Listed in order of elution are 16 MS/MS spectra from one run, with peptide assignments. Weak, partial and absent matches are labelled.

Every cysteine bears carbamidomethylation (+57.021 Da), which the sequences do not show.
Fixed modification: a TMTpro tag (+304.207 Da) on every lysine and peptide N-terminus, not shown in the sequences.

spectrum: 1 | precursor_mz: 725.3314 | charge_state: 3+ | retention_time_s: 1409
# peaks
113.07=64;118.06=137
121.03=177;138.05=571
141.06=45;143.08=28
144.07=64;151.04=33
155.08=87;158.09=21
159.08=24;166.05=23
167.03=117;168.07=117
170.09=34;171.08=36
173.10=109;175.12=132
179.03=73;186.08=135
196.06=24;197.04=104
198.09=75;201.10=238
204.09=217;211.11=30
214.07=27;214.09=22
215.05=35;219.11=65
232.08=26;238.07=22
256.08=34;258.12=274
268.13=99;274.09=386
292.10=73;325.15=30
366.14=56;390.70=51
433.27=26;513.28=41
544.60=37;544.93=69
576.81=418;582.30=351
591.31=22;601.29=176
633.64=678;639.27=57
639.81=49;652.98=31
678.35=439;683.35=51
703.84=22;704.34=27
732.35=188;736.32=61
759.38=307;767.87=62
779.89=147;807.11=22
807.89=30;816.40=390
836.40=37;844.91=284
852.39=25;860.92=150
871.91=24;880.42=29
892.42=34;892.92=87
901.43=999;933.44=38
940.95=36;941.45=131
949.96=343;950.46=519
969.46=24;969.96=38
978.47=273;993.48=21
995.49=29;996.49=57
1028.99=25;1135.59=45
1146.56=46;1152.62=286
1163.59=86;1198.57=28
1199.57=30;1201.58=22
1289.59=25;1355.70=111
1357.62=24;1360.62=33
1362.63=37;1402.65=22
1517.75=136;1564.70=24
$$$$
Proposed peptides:
  GAESVTER, carrying O-linked sugar of composition HexNAc2Hex2NeuAc1 (+1021.360 Da) at an undetermined site 0.90
Observed mass: 2172.972 Da
Assignments:
175.12: y1+
591.31: y5+
433.27: b2+
158.09: y1-NH3+
138.05: HexNAc fragment
144.07: HexNAc fragment
168.07: HexNAc-2H2O
186.08: HexNAc-H2O
204.09: HexNAc
274.09: NeuAc-H2O
292.10: NeuAc
366.14: HexHexNAc
576.81: Y0++
678.35: Y1++
1152.62: Y0+
1355.70: Y1+

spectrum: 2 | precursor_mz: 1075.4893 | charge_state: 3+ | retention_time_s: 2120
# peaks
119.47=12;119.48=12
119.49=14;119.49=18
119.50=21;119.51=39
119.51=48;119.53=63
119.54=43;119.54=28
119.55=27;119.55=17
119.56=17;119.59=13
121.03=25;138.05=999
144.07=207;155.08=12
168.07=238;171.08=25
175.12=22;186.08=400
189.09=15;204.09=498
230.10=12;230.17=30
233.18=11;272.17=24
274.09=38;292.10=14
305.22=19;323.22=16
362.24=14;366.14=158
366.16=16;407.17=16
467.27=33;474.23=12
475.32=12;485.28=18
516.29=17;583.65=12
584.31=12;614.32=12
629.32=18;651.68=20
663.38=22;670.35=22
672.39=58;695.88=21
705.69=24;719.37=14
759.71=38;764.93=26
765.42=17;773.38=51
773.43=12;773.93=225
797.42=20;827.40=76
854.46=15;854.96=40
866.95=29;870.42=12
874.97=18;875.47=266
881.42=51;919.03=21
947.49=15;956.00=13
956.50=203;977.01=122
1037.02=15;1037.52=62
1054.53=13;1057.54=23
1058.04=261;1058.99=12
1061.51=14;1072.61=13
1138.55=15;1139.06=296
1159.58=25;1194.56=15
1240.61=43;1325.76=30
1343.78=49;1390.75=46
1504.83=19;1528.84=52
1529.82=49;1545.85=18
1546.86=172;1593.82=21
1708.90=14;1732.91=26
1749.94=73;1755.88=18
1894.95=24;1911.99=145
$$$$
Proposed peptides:
  GLPGGNASLPR carrying about 1882 Da of N-glycan of unsettled composition 0.90
Observed mass: 3223.446 Da
Assignments:
175.12: y1+
272.17: y2+
362.24: b1+
475.32: b2+
854.46: b7-NH3+
138.05: HexNAc fragment
144.07: HexNAc fragment
168.07: HexNAc-2H2O
186.08: HexNAc-H2O
204.09: HexNAc
274.09: NeuAc-H2O
292.10: NeuAc
366.14: HexHexNAc
583.65: Y2+++
773.43: Y1++
874.97: Y2++
956.00: Y3++
1037.02: Y4++
1545.85: Y1+
155.08: int PG
305.22: cleaved tag

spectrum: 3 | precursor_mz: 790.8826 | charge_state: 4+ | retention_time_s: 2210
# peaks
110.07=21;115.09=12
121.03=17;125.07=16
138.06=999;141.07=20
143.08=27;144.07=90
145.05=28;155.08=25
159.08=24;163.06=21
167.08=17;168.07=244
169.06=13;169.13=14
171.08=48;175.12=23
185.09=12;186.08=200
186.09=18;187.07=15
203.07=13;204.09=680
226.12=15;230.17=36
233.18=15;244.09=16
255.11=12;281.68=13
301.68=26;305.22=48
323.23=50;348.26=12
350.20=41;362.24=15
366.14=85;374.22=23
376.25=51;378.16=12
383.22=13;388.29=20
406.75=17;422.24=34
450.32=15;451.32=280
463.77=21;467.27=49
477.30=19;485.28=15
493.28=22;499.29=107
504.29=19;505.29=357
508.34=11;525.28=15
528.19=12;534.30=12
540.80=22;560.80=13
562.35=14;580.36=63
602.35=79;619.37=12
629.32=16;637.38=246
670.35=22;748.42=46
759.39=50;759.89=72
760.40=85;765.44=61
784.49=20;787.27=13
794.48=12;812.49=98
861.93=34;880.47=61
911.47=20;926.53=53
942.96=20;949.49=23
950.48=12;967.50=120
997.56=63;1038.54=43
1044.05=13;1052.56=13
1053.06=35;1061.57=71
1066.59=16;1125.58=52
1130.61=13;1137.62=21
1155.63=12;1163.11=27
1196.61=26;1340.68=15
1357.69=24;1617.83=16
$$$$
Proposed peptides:
  AEPPLNASASDQGEK with an N-glycan of about 1038 Da, composition not settled 0.90
Observed mass: 3159.501 Da
Assignments:
451.32: y1+
580.36: y2+
637.38: y3+
765.44: y4+
383.22: y4++
880.47: y5+
967.50: y6+
1038.54: y7+
1125.58: y8+
1196.61: y9+
1617.83: y13+
376.25: b1+
505.29: b2+
602.35: b3+
812.49: b5+
926.53: b6+
997.56: b7+
1155.63: b9+
1357.69: b11+
562.35: y2-H2O+
281.68: y2-H2O++
619.37: y3-H2O+
748.42: y4-NH3+
374.22: y4-H2O++
949.49: y6-H2O+
950.48: y6-NH3+
794.48: b5-H2O+
1066.59: b8-H2O+
1137.62: b9-H2O+
1340.68: b11-NH3+
348.26: a1+
477.30: a2+
784.49: a5+
138.06: HexNAc fragment
144.07: HexNAc fragment
168.07: HexNAc-2H2O
186.08: HexNAc-H2O
204.09: HexNAc
366.14: HexHexNAc
528.19: Hex2HexNAc
1061.57: Y0++
1163.11: Y1++
141.07: int AS-H2O
159.08: int AS
169.06: int GE-H2O
186.09: int NA
187.07: int GE
203.07: int SD
244.09: int DQ
422.24: int PPLN
493.28: int PPLNA
305.22: cleaved tag

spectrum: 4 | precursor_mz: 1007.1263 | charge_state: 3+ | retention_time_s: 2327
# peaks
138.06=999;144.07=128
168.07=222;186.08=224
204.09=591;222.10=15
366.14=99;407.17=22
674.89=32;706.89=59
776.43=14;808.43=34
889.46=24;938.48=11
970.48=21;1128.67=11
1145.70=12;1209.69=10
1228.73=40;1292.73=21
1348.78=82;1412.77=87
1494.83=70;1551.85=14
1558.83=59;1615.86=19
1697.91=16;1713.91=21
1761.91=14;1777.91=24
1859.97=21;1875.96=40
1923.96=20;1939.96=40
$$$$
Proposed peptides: unidentified
Observed mass: 3018.357 Da

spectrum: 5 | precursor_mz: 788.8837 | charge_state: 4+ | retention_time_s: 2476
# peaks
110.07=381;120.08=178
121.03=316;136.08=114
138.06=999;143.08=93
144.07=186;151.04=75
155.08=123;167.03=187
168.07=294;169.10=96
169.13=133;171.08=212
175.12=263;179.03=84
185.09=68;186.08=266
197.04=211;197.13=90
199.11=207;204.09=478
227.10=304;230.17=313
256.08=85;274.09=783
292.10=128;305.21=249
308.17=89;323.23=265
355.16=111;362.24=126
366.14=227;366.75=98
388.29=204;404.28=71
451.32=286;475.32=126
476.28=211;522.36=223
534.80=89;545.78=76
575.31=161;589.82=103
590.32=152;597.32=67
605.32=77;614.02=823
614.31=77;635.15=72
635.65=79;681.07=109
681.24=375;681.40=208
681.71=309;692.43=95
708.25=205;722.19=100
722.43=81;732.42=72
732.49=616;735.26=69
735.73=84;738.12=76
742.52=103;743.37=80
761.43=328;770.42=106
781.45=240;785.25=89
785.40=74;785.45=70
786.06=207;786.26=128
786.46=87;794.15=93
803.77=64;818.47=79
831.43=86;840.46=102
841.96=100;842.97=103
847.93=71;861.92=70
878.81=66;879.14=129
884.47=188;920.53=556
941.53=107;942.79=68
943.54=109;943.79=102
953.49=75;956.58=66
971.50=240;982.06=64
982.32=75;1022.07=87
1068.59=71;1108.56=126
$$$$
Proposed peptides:
  EYSTVSHPIAK with O-linked sugar of composition HexNAc2Hex2NeuAc2 (+1312.455 Da); the site is not settled 0.90
Observed mass: 3151.506 Da
Assignments:
451.32: y1+
522.36: y2+
732.49: y4+
366.75: y4++
956.58: y6+
597.32: b2+
785.40: b4+
884.47: b5+
971.50: b6+
1108.56: b7+
953.49: b6-H2O+
545.78: b7-H2O++
138.06: HexNAc fragment
144.07: HexNAc fragment
168.07: HexNAc-2H2O
186.08: HexNAc-H2O
204.09: HexNAc
274.09: NeuAc-H2O
292.10: NeuAc
366.14: HexHexNAc
614.02: Y0+++
681.71: Y1+++
920.53: Y0++
1022.07: Y1++
110.07: immonium H
136.08: immonium Y
305.21: cleaved tag

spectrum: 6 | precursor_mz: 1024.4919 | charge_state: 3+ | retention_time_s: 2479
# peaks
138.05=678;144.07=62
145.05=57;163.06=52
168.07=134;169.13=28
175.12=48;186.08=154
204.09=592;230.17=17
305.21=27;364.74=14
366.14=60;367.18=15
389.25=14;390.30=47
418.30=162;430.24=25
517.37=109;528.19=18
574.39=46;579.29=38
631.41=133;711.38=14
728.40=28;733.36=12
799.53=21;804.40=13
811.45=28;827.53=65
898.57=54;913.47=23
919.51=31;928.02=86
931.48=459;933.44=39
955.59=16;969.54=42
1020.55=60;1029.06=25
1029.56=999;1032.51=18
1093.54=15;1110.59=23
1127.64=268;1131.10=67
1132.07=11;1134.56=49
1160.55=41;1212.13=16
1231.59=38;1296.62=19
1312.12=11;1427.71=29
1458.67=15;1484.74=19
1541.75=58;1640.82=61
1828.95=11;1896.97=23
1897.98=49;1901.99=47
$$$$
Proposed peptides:
  LVGGPVAGGDPN[+1216.4229]QTIR 0.90
Mods: an N-glycan of composition HexNAc2Hex5 on N12 | Error: +0.8 ppm | Observed mass: 3070.454 Da | Order taken from the database: P5-V6, G9-D10, P11-Q13, T14-I15
Assignments:
175.12: y1+
389.25: y3+
728.40: y6+
418.30: b1+
517.37: b2+
574.39: b3+
631.41: b4+
827.53: b6+
898.57: b7+
955.59: b8+
1127.64: b10+
711.38: y6-NH3+
390.30: a1+
799.53: a6+
138.05: HexNAc fragment
144.07: HexNAc fragment
168.07: HexNAc-2H2O
186.08: HexNAc-H2O
204.09: HexNAc
366.14: HexHexNAc
528.19: Hex2HexNAc
928.02: Y0++
1029.56: Y1++
1131.10: Y2++
1212.13: Y3++
305.21: cleaved tag

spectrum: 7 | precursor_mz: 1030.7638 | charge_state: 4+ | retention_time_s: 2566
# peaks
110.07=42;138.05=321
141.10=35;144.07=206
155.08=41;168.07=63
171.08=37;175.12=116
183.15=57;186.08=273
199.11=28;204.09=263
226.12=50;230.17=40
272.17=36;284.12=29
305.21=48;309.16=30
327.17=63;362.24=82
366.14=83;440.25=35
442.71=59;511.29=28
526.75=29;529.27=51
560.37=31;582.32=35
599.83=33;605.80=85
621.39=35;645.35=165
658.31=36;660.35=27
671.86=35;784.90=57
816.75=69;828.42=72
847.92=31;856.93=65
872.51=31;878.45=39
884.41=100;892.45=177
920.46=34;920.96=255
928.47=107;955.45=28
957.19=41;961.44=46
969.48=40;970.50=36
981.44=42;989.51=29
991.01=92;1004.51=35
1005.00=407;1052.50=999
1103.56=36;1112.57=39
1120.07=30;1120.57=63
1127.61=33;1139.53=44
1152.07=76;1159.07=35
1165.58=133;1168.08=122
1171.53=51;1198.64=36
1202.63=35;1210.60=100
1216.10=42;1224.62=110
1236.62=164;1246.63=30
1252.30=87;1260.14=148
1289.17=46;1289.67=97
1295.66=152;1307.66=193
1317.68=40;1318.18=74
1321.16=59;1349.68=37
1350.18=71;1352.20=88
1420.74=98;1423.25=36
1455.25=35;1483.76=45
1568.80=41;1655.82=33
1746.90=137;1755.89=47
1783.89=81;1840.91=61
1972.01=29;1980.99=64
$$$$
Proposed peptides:
  TRPGEAGPGASGPESGAGPAPTQLAALPAPEEAGPER, carrying O-linked sugar of composition HexNAc1Hex1 (+365.132 Da) at an undetermined site 0.90
Observed mass: 4119.026 Da
Assignments:
175.12: y1+
529.27: y5+
658.31: y6+
884.41: y8+
442.71: y8++
955.45: y9+
1052.50: y10+
526.75: y10++
1165.58: y11+
1236.62: y12+
1307.66: y13+
1420.74: y14+
1746.90: y17+
1972.01: y20+
1127.61: b9+
1198.64: b10+
599.83: b10++
671.86: b12++
1568.80: b14+
784.90: b14++
1655.82: b15+
828.42: b15++
856.93: b16++
1783.89: b17+
892.45: b17++
1840.91: b18+
920.96: b18++
969.48: b19++
1005.00: b20++
1168.08: b23++
1224.62: b24++
1260.14: b25++
1295.66: b26++
1352.20: b27++
847.92: b16-H2O++
1159.07: b23-H2O++
1216.10: b24-NH3++
1755.89: a17+
138.05: HexNAc fragment
144.07: HexNAc fragment
168.07: HexNAc-2H2O
186.08: HexNAc-H2O
204.09: HexNAc
366.14: HexHexNAc
1252.30: Y0+++
155.08: int PG
199.11: int PT
226.12: int AGP
284.12: int PGE
309.16: int PTQ-H2O
327.17: int PTQ
440.25: int PTQL
511.29: int PTQLA
582.32: int PTQLAA
305.21: cleaved tag

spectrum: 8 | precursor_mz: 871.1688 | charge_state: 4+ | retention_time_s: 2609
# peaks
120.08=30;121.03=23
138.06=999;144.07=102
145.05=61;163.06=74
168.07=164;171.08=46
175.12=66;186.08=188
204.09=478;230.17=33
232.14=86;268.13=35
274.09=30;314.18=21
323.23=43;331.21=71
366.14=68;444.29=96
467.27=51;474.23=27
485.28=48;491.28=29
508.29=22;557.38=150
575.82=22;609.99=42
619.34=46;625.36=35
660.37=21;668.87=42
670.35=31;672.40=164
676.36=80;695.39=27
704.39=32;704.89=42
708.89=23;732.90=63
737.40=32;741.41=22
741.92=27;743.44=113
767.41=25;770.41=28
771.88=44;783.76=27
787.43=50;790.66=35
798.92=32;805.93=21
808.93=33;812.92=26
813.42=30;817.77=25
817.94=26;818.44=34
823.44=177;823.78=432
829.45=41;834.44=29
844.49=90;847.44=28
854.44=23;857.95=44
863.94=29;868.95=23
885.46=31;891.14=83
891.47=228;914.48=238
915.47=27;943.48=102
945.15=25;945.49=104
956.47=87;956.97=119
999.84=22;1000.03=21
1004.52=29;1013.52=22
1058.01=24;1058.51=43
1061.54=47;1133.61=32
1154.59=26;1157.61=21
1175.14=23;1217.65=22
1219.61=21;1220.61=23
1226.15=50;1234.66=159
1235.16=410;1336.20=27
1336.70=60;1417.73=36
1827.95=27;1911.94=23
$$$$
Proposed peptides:
  RLN[+1216.4229]TTGVSAGCTADLLVGR 0.90
Mods: an N-glycan of composition HexNAc2Hex5 on N3 | Error: +0.0 ppm | Observed mass: 3480.646 Da | Order taken from the database: R1-V7, S8-A9
Assignments:
175.12: y1+
232.14: y2+
331.21: y3+
444.29: y4+
557.38: y5+
672.40: y6+
743.44: y7+
844.49: y8+
1004.52: y9+
1061.54: y10+
1219.61: y12+
314.18: y3-NH3+
138.06: HexNAc fragment
144.07: HexNAc fragment
168.07: HexNAc-2H2O
186.08: HexNAc-H2O
204.09: HexNAc
366.14: HexHexNAc
823.44: Y1+++
891.14: Y2+++
945.15: Y3+++
1234.66: Y1++
1336.20: Y2++
823.78: Y1+++ isotope
891.47: Y2+++ isotope
1220.61: y12+ isotope
1235.16: Y1++ isotope
1336.70: Y2++ isotope

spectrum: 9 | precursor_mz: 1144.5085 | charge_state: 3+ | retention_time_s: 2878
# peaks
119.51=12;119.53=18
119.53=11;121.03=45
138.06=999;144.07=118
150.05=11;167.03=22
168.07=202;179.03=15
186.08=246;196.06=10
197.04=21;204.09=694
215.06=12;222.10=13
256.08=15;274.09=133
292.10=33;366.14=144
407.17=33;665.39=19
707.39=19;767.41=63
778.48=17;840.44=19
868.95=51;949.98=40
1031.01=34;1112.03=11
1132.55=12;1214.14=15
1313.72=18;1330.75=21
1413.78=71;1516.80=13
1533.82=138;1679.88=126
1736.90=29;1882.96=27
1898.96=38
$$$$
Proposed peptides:
  NFVITYN[+2100.7615]R 0.90
Mods: an N-glycan of composition HexNAc5Hex4Fuc1NeuAc1 on N7 | Error: +1.6 ppm | Observed mass: 3430.504 Da | Order taken from the database: N1-V3, T5-R8
Assignments:
665.39: b3+
778.48: b4+
138.06: HexNAc fragment
144.07: HexNAc fragment
168.07: HexNAc-2H2O
186.08: HexNAc-H2O
204.09: HexNAc
274.09: NeuAc-H2O
292.10: NeuAc
366.14: HexHexNAc
767.41: Y1++
840.44: Y1+Fuc++
868.95: Y2++
949.98: Y3++
1031.01: Y4++
1112.03: Y5++
1330.75: Y0+
1533.82: Y1+
1679.88: Y1+Fuc+
1736.90: Y2+
1882.96: Y2+Fuc+
1898.96: Y3+

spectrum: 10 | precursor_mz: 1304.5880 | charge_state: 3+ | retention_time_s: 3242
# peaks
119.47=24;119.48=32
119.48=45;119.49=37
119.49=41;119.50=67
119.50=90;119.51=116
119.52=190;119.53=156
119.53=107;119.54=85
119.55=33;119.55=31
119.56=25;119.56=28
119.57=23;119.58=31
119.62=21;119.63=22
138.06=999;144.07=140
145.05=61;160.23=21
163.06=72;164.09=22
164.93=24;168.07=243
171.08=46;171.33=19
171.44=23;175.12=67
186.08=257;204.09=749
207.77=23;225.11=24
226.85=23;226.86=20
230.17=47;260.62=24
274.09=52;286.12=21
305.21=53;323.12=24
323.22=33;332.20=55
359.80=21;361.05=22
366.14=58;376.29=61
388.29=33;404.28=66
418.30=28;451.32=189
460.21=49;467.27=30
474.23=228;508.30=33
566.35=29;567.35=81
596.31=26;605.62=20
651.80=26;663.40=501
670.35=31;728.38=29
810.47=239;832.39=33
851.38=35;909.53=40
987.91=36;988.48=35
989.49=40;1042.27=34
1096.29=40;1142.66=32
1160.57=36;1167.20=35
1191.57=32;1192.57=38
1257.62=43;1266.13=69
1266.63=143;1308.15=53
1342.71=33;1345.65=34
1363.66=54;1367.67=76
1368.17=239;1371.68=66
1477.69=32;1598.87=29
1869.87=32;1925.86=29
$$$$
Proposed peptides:
  VYCN[+1378.4757]FTAGGSTCVFPDK as its M+2 isotope 0.90
Mods: an N-glycan of composition HexNAc2Hex6 on N4 | Observed mass: 3910.742 Da (M+2 peak) | Order taken from the database: C3-F5, T6-A7, G8-C12
Assignments:
451.32: y1+
566.35: y2+
663.40: y3+
332.20: y3++
810.47: y4+
909.53: y5+
1371.68: y10+
404.28: b1+
567.35: b2+
988.48: b5+
1160.57: b7+
376.29: a1+
138.06: HexNAc fragment
144.07: HexNAc fragment
168.07: HexNAc-2H2O
186.08: HexNAc-H2O
204.09: HexNAc
366.14: HexHexNAc
1266.13: Y0++
1367.67: Y1++
305.21: cleaved tag
989.49: b5+ isotope
1266.63: Y0++ isotope
1368.17: Y1++ isotope

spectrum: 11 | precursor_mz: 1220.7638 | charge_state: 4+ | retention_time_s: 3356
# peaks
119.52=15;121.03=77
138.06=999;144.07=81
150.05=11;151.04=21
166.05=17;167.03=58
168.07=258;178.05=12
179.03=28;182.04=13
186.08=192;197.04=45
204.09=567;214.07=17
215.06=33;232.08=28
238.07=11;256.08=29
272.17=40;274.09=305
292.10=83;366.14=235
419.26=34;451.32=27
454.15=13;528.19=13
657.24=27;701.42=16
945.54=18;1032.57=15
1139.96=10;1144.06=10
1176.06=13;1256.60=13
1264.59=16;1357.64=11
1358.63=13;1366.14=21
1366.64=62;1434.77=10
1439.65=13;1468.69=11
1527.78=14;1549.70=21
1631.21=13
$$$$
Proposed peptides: not identified
Observed mass: 4879.026 Da

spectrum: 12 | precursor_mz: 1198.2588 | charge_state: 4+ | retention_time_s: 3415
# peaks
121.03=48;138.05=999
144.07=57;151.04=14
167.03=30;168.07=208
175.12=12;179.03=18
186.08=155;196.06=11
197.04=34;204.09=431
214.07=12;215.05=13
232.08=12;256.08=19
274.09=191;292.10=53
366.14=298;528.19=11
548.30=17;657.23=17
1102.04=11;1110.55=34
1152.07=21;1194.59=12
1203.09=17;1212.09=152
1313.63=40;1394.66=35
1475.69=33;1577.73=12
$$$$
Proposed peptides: unassigned
Observed mass: 4789.006 Da

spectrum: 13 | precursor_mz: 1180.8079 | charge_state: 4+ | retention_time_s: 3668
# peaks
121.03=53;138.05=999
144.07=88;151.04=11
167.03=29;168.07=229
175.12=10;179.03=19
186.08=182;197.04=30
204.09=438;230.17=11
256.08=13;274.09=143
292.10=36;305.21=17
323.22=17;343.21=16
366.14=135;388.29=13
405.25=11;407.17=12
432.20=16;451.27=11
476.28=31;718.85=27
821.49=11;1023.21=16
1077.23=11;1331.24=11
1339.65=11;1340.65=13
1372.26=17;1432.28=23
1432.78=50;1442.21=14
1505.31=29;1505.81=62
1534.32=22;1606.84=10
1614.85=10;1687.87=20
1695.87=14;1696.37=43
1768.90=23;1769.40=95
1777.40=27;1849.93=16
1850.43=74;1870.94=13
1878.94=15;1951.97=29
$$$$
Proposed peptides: unknown
Observed mass: 4719.202 Da

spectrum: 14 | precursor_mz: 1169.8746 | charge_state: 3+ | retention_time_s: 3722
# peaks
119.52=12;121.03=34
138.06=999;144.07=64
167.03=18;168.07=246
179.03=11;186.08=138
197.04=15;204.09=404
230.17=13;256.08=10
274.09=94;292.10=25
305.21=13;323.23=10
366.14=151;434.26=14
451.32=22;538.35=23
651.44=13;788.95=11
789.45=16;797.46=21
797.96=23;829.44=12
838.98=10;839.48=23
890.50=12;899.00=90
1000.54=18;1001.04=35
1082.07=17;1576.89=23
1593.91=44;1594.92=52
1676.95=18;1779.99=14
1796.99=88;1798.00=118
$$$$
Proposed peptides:
  ETFFN[+1913.6770]LSK 0.90
Mods: an N-glycan of composition HexNAc4Hex5NeuAc1 on N5 | Error: +5.4 ppm | Observed mass: 3506.602 Da | Order taken from the database: T2-F4
Assignments:
451.32: y1+
538.35: y2+
651.44: y3+
434.26: b1+
829.44: b4+
138.06: HexNAc fragment
144.07: HexNAc fragment
168.07: HexNAc-2H2O
186.08: HexNAc-H2O
204.09: HexNAc
274.09: NeuAc-H2O
292.10: NeuAc
366.14: HexHexNAc
797.46: Y0++
899.00: Y1++
1000.54: Y2++
1593.91: Y0+
1796.99: Y1+
305.21: cleaved tag
797.96: Y0++ isotope
1001.04: Y2++ isotope
1594.92: Y0+ isotope
1798.00: Y1+ isotope

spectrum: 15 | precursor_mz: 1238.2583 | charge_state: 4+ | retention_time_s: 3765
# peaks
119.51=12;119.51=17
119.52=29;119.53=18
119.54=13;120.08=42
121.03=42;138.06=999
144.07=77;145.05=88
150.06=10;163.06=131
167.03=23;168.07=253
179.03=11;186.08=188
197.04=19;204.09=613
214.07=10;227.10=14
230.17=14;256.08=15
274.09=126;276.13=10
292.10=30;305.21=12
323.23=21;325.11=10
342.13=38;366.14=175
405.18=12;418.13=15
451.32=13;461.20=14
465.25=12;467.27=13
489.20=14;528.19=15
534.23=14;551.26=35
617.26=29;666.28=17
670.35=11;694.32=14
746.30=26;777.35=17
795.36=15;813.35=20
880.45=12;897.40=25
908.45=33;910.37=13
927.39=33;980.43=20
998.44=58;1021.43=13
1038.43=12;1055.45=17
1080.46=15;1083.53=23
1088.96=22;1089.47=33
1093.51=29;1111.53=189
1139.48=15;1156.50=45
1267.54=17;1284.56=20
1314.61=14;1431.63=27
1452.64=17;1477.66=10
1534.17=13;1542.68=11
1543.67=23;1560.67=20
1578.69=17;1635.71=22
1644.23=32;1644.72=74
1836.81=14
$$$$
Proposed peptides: no reliable match
Observed mass: 4949.004 Da

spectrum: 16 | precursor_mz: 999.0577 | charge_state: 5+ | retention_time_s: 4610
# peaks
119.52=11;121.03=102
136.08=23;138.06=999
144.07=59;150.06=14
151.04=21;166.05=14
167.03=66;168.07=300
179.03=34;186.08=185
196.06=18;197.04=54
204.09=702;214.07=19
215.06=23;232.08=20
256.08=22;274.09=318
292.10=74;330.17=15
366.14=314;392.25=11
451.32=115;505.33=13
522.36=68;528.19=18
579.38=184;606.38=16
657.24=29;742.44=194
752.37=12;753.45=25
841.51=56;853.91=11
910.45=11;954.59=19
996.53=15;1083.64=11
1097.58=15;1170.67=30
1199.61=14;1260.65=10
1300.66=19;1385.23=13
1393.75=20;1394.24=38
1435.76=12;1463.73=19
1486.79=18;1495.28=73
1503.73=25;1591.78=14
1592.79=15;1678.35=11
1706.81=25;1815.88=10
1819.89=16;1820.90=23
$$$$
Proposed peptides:
  SLTFN[+2204.7724]ETYQDISELVYGAK 0.90
Mods: an N-glycan of composition HexNAc4Hex5NeuAc2 on N5 | Error: +2.5 ppm | Observed mass: 4990.252 Da | Order taken from the database: N5-E6, Q9-D10
Assignments:
451.32: y1+
522.36: y2+
579.38: y3+
742.44: y4+
841.51: y5+
954.59: y6+
1083.64: y7+
1170.67: y8+
392.25: b1+
505.33: b2+
606.38: b3+
753.45: b4+
996.53: b6+
1097.58: b7+
1260.65: b8+
1503.73: b10+
138.06: HexNAc fragment
144.07: HexNAc fragment
168.07: HexNAc-2H2O
186.08: HexNAc-H2O
204.09: HexNAc
274.09: NeuAc-H2O
292.10: NeuAc
366.14: HexHexNAc
528.19: Hex2HexNAc
657.24: HexHexNAcNeuAc
1393.75: Y0++
1495.28: Y1++
330.17: int ISE
136.08: immonium Y
1394.24: Y0++ isotope

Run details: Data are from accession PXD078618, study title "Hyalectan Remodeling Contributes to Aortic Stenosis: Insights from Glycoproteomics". Species: Homo sapiens. Conditions of this sample: material: aortic valve leaflet; extract: guanidine HCl extract, glycopeptide enriched (HILIC-Z); multiplexed groups: control valve, noncalcified and calcified regions of diseased valve, pooled reference. The sample was digested using trypsin. MS2 spectra: HCD, acquired on Orbitrap Ascend.